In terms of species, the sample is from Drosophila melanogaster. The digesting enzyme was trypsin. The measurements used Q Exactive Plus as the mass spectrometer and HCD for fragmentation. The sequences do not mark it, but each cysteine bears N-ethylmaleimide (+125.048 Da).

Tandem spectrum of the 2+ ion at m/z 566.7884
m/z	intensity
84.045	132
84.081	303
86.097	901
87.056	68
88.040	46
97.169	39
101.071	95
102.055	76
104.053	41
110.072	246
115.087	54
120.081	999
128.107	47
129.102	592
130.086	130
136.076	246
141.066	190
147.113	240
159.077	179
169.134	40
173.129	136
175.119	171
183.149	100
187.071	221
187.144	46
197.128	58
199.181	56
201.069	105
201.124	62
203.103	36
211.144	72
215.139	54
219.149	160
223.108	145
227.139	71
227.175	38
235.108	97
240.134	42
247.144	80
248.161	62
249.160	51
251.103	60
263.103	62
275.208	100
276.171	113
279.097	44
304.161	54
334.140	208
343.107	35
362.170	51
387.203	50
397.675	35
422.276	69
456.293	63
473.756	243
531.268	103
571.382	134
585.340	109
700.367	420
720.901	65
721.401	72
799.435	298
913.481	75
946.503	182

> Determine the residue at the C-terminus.
The residue is lysine (K).

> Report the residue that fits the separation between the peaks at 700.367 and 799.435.
Subtraction gives 99.068, which matches the residue mass of valine (V) (99.068).

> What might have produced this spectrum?
1) ADFVDYFKK (99%)

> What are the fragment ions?
ion	m/z
y1	147.113
y2	275.208
y3	422.276
y4	585.340
y5	700.367
y6	799.435
y7	946.503
y7^2+	473.756
y8^2+	531.268
b2	187.071
b3	334.140
y1-H2O	129.102
y1-NH3	130.086
a2	159.077
internal-FV-CO	219.149
internal-DF-CO	235.108
internal-FV	247.144
internal-DY-CO	251.103
internal-DF	263.103
internal-FK	276.171
internal-DY	279.097
internal-DFV	362.170
K-NH3 immonium	84.081
D immonium	88.040
F immonium	120.081
Y immonium	136.076

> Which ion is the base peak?
It is F immonium at m/z 120.081: the immonium ion of phenylalanine.

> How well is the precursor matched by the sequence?
The calculated m/z comes out at 566.7873, for an error of +1.9 ppm.